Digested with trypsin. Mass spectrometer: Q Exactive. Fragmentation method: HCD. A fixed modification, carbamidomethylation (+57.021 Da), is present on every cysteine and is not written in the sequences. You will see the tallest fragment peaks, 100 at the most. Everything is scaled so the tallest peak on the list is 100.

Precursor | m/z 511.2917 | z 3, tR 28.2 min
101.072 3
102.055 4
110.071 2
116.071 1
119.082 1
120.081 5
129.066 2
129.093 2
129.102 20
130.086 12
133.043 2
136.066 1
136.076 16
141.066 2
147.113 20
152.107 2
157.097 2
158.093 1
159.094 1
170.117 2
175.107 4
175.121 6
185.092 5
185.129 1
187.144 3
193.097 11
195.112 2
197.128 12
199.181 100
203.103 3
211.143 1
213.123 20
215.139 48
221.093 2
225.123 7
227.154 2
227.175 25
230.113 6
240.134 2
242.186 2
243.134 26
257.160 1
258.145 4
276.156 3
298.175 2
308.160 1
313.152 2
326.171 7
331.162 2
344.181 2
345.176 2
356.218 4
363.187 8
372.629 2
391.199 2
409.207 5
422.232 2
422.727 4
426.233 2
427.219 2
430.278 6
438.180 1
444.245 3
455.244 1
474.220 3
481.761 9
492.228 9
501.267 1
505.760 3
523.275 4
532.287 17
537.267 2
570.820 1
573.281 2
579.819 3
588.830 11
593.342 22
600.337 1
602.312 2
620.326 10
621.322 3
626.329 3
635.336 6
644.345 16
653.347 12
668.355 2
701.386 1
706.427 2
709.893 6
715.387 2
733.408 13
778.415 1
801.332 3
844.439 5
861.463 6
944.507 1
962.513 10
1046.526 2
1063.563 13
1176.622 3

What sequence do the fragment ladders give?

Precursor at m/z 511.2917 and 3+, hence neutral mass 1530.853 Da.

Starting from water plus a proton (19.018), the y series reads from the C-terminus:
y1 147.113: +128.095 = K
y2 276.156: +129.043 = E
y3 363.187: +87.031 = S
y4 492.228: +129.041 = E
y5 620.326: +128.098 = K
y6 733.408: +113.082 = L/I
y7 861.463: +128.055 = Q
y8 962.513: +101.050 = T
y9 1063.563: +101.050 = T
Delta mass, final y ion to intact peptide (MH+): 468.30 = a stretch of undetermined residues

Here is the b series, read from the N-terminus and starting from a proton (1.007):
b2 227.175: +226.168 = a gap consistent with L/I + L/I
b3 356.218: +129.043 = E

Joining the ladders at b 356.218 and y 1063.563: 113.09 = L/I

That gives [226.168 Da]ELTTQLKESEK; these steps do not settle the rest. L = Leu or Ile.

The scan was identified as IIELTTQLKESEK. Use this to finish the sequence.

II weighs 226.168, for the gap of 226.168.
The peptide's calculated mass is 1530.850 Da.

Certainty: confident, 99%
Matched peaks:
101.072,immonium Q
102.055,immonium E
129.102,y_1-H2O
130.086,y_1-NH3
147.113,y_1
175.107,int(TT-CO)
185.092,int(TT-H2O)
187.144,int(LT-CO)
197.128,int(LT-H2O)
199.181,a_2
203.103,int(TT)
215.139,int(LT)
225.123,int(IE-H2O)
227.175,b_2
230.113,int(TQ)
242.186,int(LK)
243.134,int(IE)
258.145,y_2-H2O
276.156,y_2
313.152,int(TTQ-H2O)
326.171,int(ELT-H2O)
331.162,int(TTQ)
344.181,int(ELT)
345.176,y_3-H2O
356.218,b_3
363.187,y_3
422.232,y_7-H2O²⁺
422.727,y_7-NH3²⁺
444.245,int(LTTQ)
474.220,y_4-H2O
481.761,y_8²⁺
492.228,y_4
523.275,y_9-H2O²⁺
532.287,y_9²⁺
579.819,y_10-H2O²⁺
588.830,y_10²⁺
602.312,y_5-H2O
620.326,y_5
644.345,y_11-H2O²⁺
653.347,y_11²⁺
709.893,y_12²⁺
733.408,y_6
844.439,y_7-NH3
861.463,y_7
944.507,y_8-H2O
962.513,y_8
1046.526,y_9-NH3
1063.563,y_9